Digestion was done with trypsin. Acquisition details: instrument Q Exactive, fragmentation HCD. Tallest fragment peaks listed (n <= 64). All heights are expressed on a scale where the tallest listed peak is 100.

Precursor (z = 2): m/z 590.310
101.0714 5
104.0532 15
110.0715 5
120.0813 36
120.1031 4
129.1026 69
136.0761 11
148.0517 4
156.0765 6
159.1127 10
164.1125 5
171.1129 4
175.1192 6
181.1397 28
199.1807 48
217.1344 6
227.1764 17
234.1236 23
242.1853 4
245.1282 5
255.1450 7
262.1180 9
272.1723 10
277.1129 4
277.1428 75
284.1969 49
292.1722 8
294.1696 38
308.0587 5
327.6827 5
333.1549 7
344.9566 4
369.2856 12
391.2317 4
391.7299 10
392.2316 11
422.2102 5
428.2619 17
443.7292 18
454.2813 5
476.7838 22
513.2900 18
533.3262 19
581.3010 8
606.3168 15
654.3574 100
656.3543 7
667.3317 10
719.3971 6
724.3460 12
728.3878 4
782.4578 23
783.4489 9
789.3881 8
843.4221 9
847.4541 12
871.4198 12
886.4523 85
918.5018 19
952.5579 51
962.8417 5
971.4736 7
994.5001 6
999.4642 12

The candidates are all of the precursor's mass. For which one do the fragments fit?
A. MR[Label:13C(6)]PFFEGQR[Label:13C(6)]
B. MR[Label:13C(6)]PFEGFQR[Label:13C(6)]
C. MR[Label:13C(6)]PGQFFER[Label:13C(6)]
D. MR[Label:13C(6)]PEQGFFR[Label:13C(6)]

B. The b and y ions that match come to 7 for A, 10 for B, 6 for C and 6 for D.

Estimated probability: 99%
Labelled peaks: 181.1397 [y1+ +R[Label:13C(6)]], 513.2900 [y4+ +GFQ], 789.3881 [y6+ +FE], 886.4523 [y7+ +P], 443.7292 [y7++], 294.1696 [b2+ +MR[Label:13C(6)]], 667.3317 [b5+ +PFE], 724.3460 [b6+ +G], 871.4198 [b7+ +F], 999.4642 [b8+ +Q], 164.1125 [y1-NH3+], 292.1722 [y2-NH3+], 277.1428 [b2-NH3+], 843.4221 [a7+], 581.3010 [p-H2O++], 333.1549 [internal GFQ], 101.0714 [imm. Q], 104.0532 [imm. M], 120.0813 [imm. F]